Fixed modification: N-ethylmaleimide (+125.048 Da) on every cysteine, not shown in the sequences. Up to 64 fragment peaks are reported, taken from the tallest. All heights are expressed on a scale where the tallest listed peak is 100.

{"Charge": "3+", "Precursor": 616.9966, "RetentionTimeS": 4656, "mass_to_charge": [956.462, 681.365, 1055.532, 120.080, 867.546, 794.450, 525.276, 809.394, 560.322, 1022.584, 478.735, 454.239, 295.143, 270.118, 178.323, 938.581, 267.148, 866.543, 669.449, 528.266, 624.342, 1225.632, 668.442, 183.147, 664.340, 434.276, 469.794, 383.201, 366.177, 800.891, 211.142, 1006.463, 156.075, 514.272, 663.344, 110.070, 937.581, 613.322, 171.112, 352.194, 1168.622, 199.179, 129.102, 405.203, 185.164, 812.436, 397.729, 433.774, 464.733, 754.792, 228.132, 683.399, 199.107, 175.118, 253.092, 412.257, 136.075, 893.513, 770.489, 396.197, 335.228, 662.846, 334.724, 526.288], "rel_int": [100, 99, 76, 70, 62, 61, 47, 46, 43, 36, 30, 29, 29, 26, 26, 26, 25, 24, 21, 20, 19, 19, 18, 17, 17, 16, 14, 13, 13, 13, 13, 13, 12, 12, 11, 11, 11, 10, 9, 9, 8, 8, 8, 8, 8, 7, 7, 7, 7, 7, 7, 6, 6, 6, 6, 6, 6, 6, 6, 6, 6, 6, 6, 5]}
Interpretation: TLHPMTQFVIGVAALNH
Conf.: 99%
PTMs: none
Chemical formula: C84H133N23O22S
Calculated monoisotopic mass: 1847.9716 Da
Error: -2.0 ppm
Bonds covered: 11 of 16
Observed mass: 1847.968 Da
Order taken from the database: T1-H3, P4-Q7
Peak annotations: 110.070 (imm(H)), 120.080 (imm(F)), 156.075 (y1), 171.112 (int IG), 228.132 (int LN), 253.092 (y2-17), 270.118 (y2), 352.194 (b3), 366.177 (y3-17), 383.201 (y3), 396.197 (b7-18^2), 397.729 (y8^2), 405.203 (b7^2), 454.239 (y4), 478.735 (b8^2), 525.276 (y5), 528.266 (b9^2), 613.322 (b11^2), 624.342 (y6), 662.846 (b12^2), 664.340 (y7-17), 681.365 (y7), 794.450 (y8), 809.394 (b7), 893.513 (y9), 956.462 (b8), 1055.532 (b9), 1168.622 (b10), 1225.632 (b11)

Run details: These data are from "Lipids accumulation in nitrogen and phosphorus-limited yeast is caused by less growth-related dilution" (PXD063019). Organisms in this study: Yarrowia lipolytica and Rhodotorula toruloides. Proteins were proteolysed with trypsin. Dissociation method: HCD.